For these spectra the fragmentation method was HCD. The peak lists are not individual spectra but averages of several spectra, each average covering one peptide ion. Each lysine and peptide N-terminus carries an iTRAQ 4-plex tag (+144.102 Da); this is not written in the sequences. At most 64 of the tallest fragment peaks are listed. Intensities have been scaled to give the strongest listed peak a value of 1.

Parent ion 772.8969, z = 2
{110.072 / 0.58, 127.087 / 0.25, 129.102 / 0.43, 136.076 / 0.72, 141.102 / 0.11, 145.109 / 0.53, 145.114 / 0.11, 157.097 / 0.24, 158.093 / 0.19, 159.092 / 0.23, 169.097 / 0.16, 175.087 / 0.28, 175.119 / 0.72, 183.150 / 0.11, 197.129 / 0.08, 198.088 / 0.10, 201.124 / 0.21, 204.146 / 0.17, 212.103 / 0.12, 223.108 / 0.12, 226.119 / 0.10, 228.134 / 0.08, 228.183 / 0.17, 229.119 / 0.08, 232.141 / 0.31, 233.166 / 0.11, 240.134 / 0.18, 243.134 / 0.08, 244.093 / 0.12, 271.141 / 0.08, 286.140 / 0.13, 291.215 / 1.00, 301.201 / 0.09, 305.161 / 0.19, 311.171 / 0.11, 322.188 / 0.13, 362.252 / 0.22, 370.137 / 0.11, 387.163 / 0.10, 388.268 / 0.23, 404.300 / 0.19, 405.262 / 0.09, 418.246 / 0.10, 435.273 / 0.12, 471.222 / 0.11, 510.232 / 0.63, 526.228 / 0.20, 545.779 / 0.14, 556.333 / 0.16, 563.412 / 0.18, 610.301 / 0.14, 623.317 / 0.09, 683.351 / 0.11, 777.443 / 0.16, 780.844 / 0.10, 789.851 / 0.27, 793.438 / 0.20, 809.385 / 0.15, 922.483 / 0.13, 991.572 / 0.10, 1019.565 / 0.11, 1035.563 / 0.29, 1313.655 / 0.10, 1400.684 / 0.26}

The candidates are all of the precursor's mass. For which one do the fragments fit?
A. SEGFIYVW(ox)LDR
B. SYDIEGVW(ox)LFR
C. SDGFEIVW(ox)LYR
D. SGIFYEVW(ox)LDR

Result: B, SYDIEGVW(ox)LFR. b and y ion matches: 3 for A, 11 for B, 3 for C and 3 for D.

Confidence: very strong
Labelled peaks:
| m/z | ion |
|---|---|
| 175.119 | y1 |
| 322.188 | y2 |
| 435.273 | y3 |
| 793.438 | y6 |
| 922.483 | y7 |
| 1035.563 | y8 |
| 1313.655 | y10 |
| 232.141 | b1 |
| 510.232 | b3 |
| 623.317 | b4 |
| 809.385 | b6 |
| 158.093 | y1-NH3 |
| 305.161 | y2-NH3 |
| 418.246 | y3-NH3 |
| 204.146 | a1 |
| 286.140 | EGV internal |
| 136.076 | imm. Y |
| 159.092 | imm. W |
| 145.109 | intact tag |